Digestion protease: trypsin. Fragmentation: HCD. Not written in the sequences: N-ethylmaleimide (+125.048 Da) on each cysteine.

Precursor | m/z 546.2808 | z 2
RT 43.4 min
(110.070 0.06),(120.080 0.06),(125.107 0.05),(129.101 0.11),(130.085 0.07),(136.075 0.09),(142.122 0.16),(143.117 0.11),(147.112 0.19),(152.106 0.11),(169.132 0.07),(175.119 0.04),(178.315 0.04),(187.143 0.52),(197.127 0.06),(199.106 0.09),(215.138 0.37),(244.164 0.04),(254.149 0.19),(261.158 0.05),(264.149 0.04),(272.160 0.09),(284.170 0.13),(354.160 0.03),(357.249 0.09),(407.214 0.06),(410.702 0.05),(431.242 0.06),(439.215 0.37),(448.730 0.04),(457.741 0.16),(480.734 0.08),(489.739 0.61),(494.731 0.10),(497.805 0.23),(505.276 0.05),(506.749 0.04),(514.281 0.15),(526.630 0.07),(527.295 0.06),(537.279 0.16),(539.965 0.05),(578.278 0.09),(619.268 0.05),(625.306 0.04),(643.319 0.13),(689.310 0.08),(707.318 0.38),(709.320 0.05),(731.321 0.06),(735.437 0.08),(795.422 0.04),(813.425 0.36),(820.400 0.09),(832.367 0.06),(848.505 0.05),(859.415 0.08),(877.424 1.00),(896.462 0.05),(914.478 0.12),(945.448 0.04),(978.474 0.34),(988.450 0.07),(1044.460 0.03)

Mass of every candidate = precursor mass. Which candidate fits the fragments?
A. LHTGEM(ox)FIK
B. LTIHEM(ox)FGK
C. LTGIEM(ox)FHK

C: LTGIEM(ox)FHK. How many b and y ions match? 5 for A, 7 for B and 16 for C.

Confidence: secure, 99%
Marked peaks: 877.42 y7; 489.74 y8 2+; 187.14 a2; 707.32 y5; 439.22 y7 2+; 215.14 b2; 813.43 y7-CH4SO; 978.47 y8; 254.15 b3-H2O; 147.11 y1; 537.28 prec-H2O 2+; 457.74 y8-CH4SO 2+; 514.28 b5; 284.17 y2; 643.32 b6-H2O; 129.10 y1-H2O; 578.28 y4; 272.16 b3; 820.40 y6; 689.31 y5-H2O; 859.42 y7-H2O; 480.73 y8-H2O 2+; 130.09 y1-NH3; 110.07 imm H; 120.08 imm F; 431.24 y3; 197.13 b2-H2O; 407.21 y7-CH4SO 2+; 410.70 y6 2+; 945.45 b8; 244.16 a3; 354.16 y5 2+